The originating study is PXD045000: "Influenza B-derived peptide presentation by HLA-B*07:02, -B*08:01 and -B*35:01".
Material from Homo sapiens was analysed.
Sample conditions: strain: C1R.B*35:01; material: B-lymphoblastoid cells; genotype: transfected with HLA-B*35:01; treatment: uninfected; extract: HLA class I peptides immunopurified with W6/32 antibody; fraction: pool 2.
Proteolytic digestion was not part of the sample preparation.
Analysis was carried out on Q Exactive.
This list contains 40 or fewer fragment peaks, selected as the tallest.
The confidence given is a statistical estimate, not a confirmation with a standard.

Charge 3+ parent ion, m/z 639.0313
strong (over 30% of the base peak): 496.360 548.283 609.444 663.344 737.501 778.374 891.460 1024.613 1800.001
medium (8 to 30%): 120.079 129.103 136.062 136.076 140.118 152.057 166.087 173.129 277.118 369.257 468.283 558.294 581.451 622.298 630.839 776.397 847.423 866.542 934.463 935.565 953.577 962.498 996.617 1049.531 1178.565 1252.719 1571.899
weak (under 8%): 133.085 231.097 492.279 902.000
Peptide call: IRIIIQESALDYRLDP
Confidence: 99%
PTMs: none; Formula: C86H143N23O26; Precursor error: +7.6 ppm; Explained intensity: 79%; Backbone bonds with an ion: 11 of 15; Protein match: Golgi apparatus protein 1 (GLG1, Q92896); Taxon: Homo sapiens; Observed mass: 1914.072 Da
Fragment matches:
- 136.076: immonium Y
- 231.097: y2
- 369.257: b6^2
- 468.283: b8-18^2
- 496.360: b4
- 548.283: internal-LDYR
- 581.451: a5
- 609.444: b5
- 663.344: y5
- 737.501: b6
- 778.374: y6
- 866.542: b7
- 891.460: y7
- 935.565: b8-18
- 953.577: b8
- 962.498: y8
- 996.617: a9
- 1024.613: b9
- 1049.531: y9
- 1178.565: y10
- 1252.719: b11
- 1571.899: b13
- 1800.001: b15